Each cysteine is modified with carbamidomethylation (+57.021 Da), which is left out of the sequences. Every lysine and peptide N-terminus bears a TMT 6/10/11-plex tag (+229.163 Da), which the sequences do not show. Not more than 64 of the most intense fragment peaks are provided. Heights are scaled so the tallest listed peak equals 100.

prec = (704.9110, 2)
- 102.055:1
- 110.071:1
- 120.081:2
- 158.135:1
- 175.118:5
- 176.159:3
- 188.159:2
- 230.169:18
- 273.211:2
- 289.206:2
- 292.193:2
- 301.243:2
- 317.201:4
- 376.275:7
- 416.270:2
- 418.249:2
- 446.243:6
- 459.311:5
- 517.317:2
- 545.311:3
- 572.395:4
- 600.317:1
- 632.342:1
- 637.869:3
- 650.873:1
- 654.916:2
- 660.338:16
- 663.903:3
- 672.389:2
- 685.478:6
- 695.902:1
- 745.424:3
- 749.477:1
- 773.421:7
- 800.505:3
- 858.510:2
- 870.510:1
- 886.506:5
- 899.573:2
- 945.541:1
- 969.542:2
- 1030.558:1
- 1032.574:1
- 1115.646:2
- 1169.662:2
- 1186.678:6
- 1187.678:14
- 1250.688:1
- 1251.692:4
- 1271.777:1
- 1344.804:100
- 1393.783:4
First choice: SEVDILM(+15.99)K
Est. probability: 99%
Elemental formula: C56[13C]8H111N11[15N]2O19S
Calculated mass: 1407.8049 Da
Precursor mass error: +1.8 ppm
Share of listed intensity explained: 38%
Protein: Actin-related protein 2/3 complex subunit 5 (NEMVEDRAFT_v1g182709, A7RWB9)
Organism: Nematostella vectensis
Precursor neutral mass: 1407.807 Da
Fragment ions: 376.275 = y1, 749.477 = y4, 317.201 = b1, 446.243 = b2, 545.311 = b3, 660.338 = b4, 773.421 = b5, 886.506 = b6, 459.311 = y2-CH4SO, 572.395 = y3-CH4SO, 685.478 = y4-CH4SO, 800.505 = y5-CH4SO, 899.573 = y6-CH4SO, 969.542 = b7-CH4SO, 289.206 = a1, 418.249 = a2, 517.317 = a3, 632.342 = a4, 745.424 = a5, 858.510 = a6, 695.902 = precursor-H2O++, 102.055 = imm E, 230.169 = whole tag

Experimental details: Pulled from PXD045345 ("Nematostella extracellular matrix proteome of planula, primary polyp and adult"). Derived from Nematostella vectensis. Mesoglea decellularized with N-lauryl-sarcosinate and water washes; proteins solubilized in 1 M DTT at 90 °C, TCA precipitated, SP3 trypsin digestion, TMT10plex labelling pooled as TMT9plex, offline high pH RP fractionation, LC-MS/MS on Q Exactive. Experimental condition: material: decellularized mesoglea (extracellular matrix). Enzyme used for proteolysis: trypsin. Run on Q Exactive.